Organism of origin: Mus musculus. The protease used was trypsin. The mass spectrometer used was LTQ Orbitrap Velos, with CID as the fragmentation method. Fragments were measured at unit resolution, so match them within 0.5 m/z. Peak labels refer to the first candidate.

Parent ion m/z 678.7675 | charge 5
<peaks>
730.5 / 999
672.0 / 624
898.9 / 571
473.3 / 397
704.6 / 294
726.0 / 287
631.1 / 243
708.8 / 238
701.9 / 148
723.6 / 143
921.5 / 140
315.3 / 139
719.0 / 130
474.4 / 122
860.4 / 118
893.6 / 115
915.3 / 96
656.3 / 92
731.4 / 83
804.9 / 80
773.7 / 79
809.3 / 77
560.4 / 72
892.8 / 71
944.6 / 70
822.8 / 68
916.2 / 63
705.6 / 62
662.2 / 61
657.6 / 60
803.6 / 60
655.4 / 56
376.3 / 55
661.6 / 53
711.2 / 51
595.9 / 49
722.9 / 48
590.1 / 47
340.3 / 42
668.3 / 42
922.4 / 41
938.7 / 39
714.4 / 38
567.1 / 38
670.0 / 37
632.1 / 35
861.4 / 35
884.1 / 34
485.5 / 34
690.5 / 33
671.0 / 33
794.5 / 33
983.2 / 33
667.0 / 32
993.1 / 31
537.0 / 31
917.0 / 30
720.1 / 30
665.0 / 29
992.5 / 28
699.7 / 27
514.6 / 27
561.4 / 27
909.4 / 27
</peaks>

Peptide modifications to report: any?
Yes, the following: a TMT 6/10/11-plex tag on the N-terminus, a TMT 6/10/11-plex tag on K15 and a TMT 6/10/11-plex tag on K23.

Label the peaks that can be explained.
- y1 +K[+229.1629], 376.3
- y2 +P, 473.3
- y3 +S, 560.4
- y19³⁺, 921.5
- b4²⁺, 315.3
- b9²⁺, 631.1
- b10²⁺ +F, 704.6
- b15³⁺, 730.5
- b18³⁺ +EFI, 860.4
- b19³⁺ +D, 898.9
- y2+i, 474.4
- y3+i, 561.4

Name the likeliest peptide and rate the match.
[+229.1629]-ARGDGPWYQFPTPEK[+229.1629]EFIDHSPK[+229.1629]
Confidence in the match: near certain

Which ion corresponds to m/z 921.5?
mz=921.5; ion=y19³⁺; description=the last 19 residues (GPWYQFPTPEKEFIDHSPK), charge 3+